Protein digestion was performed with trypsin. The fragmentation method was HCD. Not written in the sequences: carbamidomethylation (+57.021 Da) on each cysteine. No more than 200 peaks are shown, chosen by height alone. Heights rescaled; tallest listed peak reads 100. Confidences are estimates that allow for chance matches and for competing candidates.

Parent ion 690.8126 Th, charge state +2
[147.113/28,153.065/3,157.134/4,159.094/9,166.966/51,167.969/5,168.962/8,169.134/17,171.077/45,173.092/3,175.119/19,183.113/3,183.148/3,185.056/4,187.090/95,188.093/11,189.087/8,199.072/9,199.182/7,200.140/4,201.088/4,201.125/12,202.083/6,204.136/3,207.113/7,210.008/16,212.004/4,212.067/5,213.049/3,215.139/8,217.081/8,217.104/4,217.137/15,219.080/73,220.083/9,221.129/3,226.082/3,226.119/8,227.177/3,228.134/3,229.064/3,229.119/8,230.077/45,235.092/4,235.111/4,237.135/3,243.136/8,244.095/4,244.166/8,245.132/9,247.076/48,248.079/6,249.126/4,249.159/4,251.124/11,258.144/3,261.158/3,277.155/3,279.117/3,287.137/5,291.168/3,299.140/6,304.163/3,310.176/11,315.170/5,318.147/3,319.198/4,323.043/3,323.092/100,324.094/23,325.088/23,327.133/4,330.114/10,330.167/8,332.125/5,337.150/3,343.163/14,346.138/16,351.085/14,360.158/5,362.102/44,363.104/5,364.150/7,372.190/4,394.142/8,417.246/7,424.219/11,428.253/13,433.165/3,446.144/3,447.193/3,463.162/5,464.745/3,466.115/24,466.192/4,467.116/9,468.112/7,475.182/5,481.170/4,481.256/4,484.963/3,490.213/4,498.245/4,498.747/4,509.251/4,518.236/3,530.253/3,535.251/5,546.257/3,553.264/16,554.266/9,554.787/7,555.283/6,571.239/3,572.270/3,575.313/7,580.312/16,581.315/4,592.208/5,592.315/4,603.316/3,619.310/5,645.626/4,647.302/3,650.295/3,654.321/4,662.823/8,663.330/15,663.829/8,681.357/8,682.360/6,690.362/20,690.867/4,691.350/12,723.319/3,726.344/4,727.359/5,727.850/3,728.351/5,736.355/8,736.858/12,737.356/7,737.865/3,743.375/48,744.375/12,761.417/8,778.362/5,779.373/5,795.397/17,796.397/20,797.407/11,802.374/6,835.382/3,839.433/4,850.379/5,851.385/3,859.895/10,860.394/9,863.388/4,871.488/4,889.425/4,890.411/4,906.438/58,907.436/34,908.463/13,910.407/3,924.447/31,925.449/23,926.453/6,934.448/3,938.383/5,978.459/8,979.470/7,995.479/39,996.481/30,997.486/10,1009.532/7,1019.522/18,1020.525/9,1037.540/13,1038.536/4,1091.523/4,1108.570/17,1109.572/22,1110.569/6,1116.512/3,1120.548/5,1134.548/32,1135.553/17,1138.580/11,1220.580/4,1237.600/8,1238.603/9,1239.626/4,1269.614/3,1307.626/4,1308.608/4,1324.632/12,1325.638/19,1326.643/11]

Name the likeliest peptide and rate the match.
DMDLYYYIER
Probability correct: 0.99

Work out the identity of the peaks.
175.12: y1 | 304.16: y2 | 417.25: y3 | 580.31: y4 | 743.38: y5 | 372.19: y5^2 | 906.44: y6 | 1019.52: y7 | 1134.55: y8 | 247.08: b2 | 362.10: b3 | 475.18: b4 | 287.14: y2-NH3 | 726.34: y5-NH3 | 229.06: b2-H2O | 219.08: a2 | 447.19: a4 | 360.16: int(MDL) | 220.08: a2+i | 248.08: b2+i | 363.10: b3+i | 581.32: y4+i | 744.38: y5+i | 907.44: y6+i | 1020.53: y7+i | 1135.55: y8+i
Likely interfering peptide: DNIIQGFSWATK, charge 2, m/z 690.35; its peaks: 147.11: y1 | 230.08: b2 | 319.20: y3 | 343.16: b3 | 796.40: y7 | 1037.54: y9